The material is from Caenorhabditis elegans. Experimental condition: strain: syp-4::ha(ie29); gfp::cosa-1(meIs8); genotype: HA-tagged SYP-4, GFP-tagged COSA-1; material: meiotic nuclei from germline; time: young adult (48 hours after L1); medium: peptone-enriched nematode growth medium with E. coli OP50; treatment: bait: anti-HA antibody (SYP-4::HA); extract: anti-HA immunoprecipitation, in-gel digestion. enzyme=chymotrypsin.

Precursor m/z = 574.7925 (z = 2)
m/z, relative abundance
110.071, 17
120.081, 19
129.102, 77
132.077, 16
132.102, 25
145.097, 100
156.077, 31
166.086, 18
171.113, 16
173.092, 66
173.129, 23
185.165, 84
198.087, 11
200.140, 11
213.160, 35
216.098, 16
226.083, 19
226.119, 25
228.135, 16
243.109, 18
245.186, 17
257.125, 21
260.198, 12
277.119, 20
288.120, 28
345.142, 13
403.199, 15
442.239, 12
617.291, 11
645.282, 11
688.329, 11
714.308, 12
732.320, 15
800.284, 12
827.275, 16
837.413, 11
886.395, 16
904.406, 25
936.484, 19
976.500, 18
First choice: TADANKSESLL - secure
Chemical formula: C47H81N13O20
Monoisotopic mass: 1147.5721 Da
Cleavages seen: 5 of 10
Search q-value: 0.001
Protein: DnaJ homolog subfamily B member 1 (dnj-1, Q17438)
Protein's organism: Caenorhabditis elegans
Observed mass: 1147.570 Da
Peaks accounted for:
- y1, 132.102
- a2, 145.097
- b2, 173.092
- y2, 245.186
- b3, 288.120
- b7, 688.329
- b9-H2O, 886.395
- b9, 904.406
- y9, 976.500